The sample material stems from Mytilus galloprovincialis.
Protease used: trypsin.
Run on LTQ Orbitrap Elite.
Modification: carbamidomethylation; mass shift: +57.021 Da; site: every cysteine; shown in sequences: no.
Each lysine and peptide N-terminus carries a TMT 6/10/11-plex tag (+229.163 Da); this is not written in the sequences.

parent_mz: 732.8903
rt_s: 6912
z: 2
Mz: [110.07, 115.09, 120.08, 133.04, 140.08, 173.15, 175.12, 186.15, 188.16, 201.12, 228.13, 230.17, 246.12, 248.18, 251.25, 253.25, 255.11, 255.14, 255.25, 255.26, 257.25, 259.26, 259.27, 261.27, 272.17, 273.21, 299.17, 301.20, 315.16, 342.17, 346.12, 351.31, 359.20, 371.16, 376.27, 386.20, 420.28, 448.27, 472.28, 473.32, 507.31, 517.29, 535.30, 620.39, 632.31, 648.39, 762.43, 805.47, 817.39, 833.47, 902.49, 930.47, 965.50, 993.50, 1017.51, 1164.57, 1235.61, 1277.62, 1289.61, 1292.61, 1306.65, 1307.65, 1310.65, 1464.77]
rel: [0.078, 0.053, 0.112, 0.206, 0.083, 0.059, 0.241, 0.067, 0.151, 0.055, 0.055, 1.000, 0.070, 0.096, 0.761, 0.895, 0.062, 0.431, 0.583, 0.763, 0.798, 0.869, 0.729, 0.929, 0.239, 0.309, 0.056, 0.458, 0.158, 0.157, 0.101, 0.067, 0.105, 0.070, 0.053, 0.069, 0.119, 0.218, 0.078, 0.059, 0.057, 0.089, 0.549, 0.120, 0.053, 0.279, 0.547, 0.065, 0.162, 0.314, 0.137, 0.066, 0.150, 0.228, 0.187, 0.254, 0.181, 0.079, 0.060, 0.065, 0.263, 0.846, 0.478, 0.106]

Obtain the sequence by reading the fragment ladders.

Converting the precursor at m/z 732.8903 (2+) to neutral mass gives 1463.766 Da.

Reading from the C-terminal end, the y series starts at water plus a proton (19.018):
y1 175.12: +156.10 = R
y2 272.17: +97.05 = P
y3 359.20: +87.03 = S
y4 472.28: +113.08 = L/I
y5 632.31: +160.03 = C(+57.02)
y7 817.39: +185.08 = a gap (could be A + N, or G + Q, in either order)
y8 930.47: +113.08 = L/I
y9 1017.51: +87.04 = S
y10 1164.57: +147.06 = F
From: last y ion; to: whole peptide (MH+); difference: 300.20 = A with the terminal +229.16

b series (read from the N-terminus; start 1.007, a proton):
b1 301.20: +300.19 = A with the terminal +229.16
b2 448.27: +147.07 = F
b3 535.30: +87.03 = S
b4 648.39: +113.09 = L/I
b5 762.43: +114.04 = N
b6 833.47: +71.04 = A
b7 993.50: +160.03 = C(+57.02)

Match = AFSINACISPR, mass (calc.) = 1463.776 Da. Caveat: nothing in these steps tells L from I.

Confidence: 99%
What each peak is: 175.12 y1, 272.17 y2, 359.20 y3, 472.28 y4, 632.31 y5, 817.39 y7, 930.47 y8, 1017.51 y9, 1164.57 y10, 301.20 b1, 448.27 b2, 535.30 b3, 648.39 b4, 762.43 b5, 833.47 b6, 993.50 b7, 255.14 y2-NH3, 342.17 y3-NH3, 517.29 b3-H2O, 273.21 a1, 420.28 a2, 507.31 a3, 620.39 a4, 805.47 a6, 965.50 a7, 1464.77 precursor, 299.17 int(INA), 315.16 int(SIN), 346.12 int(NAC), 386.20 int(SINA), 120.08 imm F, 133.04 imm C(cam), 230.17 cleaved tag